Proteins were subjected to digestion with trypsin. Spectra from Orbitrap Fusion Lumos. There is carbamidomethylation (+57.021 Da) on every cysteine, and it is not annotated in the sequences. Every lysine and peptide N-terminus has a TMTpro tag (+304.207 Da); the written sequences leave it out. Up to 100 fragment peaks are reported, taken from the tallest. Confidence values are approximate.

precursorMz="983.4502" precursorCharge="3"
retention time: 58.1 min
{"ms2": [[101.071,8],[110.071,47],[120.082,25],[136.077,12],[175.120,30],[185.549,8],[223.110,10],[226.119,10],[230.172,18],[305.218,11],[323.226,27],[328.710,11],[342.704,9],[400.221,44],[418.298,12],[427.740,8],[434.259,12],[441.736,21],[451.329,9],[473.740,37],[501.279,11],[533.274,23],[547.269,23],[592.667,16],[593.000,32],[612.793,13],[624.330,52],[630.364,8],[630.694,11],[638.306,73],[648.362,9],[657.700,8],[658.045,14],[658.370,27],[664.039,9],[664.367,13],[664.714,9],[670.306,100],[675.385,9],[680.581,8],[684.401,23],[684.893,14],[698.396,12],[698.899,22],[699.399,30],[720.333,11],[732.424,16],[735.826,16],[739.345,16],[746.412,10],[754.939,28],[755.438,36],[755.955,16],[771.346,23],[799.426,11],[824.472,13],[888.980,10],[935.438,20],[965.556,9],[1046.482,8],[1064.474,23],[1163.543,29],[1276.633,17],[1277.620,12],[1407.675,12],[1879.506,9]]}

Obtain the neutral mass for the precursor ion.
2947.329 Da, which is the difference m/z − 1.00728 multiplied by 3.

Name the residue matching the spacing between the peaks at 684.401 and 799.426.
Delta = 115.025; match: aspartate (D) (residue mass 115.027).

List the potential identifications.
1. ELHDM(ox)FMDMAMLVESQGEMIDR, 0.98

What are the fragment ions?
  175.12 y1
  720.33 y6
  935.44 y8
  1064.47 y9
  1163.54 y10
  1276.63 y11
  1407.68 y12
  434.26 b1
  684.40 b3
  342.70 b3^2+
  799.43 b4
  400.22 b4^2+
  473.74 b5^2+
  547.27 b6^2+
  612.79 b7^2+
  670.31 b8^2+
  735.83 b9^2+
  771.35 b10^2+
  1046.48 y9-18
  101.07 imm Q
  110.07 imm H
  120.08 imm F
  305.22 whole tag

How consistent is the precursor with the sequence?
Calculated m/z 983.4479 implies an error of +2.3 ppm.

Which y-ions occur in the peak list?
y1, y6, y8, y9, y10, y11 and y12.

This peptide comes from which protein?
Syntaxin-1A (Stx1a, O35526), residues 211 to 232.